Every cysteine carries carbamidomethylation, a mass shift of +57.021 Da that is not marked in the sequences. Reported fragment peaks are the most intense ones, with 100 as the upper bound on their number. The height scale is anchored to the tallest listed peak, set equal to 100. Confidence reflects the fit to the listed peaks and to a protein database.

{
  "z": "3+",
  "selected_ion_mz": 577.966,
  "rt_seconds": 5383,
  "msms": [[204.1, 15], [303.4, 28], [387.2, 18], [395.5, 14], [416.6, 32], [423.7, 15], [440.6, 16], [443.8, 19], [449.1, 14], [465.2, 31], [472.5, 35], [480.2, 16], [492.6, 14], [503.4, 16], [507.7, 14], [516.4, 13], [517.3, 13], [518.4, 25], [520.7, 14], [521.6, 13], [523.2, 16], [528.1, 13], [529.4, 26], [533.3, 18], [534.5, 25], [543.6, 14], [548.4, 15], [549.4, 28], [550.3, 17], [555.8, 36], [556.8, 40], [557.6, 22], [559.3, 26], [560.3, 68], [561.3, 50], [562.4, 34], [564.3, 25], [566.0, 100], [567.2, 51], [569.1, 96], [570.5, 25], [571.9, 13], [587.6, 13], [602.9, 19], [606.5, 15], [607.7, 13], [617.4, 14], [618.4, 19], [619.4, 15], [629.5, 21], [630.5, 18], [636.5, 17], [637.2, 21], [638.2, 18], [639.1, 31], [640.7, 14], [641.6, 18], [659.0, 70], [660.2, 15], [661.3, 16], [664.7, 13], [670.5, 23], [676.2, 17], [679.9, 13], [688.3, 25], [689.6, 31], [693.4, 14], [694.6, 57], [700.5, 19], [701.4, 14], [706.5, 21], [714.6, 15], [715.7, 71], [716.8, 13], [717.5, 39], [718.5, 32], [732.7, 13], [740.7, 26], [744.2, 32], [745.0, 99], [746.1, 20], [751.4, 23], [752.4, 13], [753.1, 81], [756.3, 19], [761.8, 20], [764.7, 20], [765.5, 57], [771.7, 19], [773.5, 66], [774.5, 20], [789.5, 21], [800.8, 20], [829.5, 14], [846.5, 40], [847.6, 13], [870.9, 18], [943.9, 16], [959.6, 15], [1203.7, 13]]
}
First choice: no confident match

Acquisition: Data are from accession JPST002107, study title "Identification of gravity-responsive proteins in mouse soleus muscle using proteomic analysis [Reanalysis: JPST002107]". The specimen is from Mus musculus. Sample conditions: strain: C57BL/6J; material: soleus muscle; treatment: hindlimb unloading. Proteins were proteolysed with trypsin. Recorded on LTQ Orbitrap Elite. Fragment m/z values are accurate only to about 0.5.